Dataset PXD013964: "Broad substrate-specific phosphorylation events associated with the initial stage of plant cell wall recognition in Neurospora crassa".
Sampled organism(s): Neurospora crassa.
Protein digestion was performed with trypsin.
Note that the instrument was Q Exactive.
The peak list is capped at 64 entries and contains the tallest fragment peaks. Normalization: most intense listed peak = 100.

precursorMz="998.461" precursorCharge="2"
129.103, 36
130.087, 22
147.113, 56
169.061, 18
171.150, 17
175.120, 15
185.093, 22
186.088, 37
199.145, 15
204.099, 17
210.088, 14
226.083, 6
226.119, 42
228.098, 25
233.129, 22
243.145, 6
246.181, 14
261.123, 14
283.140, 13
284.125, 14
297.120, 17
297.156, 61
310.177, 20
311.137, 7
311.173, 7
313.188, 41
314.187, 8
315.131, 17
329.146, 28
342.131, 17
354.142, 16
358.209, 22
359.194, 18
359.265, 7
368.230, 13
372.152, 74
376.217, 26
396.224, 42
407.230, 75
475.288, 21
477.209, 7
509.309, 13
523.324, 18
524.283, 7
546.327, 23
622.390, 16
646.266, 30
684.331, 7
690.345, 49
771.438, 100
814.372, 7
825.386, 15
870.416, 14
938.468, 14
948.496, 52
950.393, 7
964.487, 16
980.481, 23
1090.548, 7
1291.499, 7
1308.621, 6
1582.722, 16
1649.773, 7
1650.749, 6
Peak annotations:
- 147.113: y1 +K
- 310.177: y2 +Y
- 407.230: y3 +P
- 690.345: y6 +PAD
- 1090.548: y10
- 315.131: b3 +(+42.01)-SGQ
- 372.152: b4 +G
- 129.103: y1-H2O
- 130.087: y1-NH3
- 169.061: b2-H2O
- 297.120: b3-H2O
- 354.142: b4-H2O
- 284.125: int. PAD
Likeliest peptide: (+42.01)-SGQGFSNADTGNKPADPYK
Reliability: probable
Mods: acetylation on the N-terminus; Theoretical neutral mass: 1994.8970 Da; Intensity explained: 29%; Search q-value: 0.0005; Protein: Protein bli-3 (bli-3, Q01358); Position in protein: 2-20